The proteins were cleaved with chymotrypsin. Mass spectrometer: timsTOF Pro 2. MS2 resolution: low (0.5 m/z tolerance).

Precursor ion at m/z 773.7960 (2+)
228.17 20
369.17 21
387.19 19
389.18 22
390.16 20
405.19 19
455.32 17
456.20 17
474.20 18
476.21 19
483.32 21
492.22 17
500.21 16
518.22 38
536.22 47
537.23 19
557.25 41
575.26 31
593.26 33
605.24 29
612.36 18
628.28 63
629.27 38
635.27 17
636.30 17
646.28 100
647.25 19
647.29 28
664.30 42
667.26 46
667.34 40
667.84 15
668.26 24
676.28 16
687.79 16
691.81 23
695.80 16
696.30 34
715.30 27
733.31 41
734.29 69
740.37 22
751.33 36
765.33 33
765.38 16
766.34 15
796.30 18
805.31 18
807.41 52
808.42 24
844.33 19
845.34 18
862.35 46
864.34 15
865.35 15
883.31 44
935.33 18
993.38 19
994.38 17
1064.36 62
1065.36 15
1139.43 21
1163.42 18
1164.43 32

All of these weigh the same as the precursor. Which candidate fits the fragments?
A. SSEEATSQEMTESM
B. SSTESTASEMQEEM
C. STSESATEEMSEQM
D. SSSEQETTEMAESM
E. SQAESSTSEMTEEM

Answer: B

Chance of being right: 0.99
Marked peaks:
* 387.19 = b4-H2O
* 405.19 = b4
* 474.20 = b5-H2O
* 492.22 = b5
* 518.22 = y4-H2O
* 536.22 = y4
* 537.23 = y4 isotope
* 575.26 = b6-H2O
* 593.26 = b6
* 646.28 = b7-H2O
* 647.25 = b7-H2O isotope
* 664.30 = b7
* 667.26 = y5
* 733.31 = b8-H2O
* 751.33 = b8
* 796.30 = y6
* 862.35 = b9-H2O
* 865.35 = y7-H2O
* 883.31 = y7
* 993.38 = b10-H2O
* 1139.43 = b11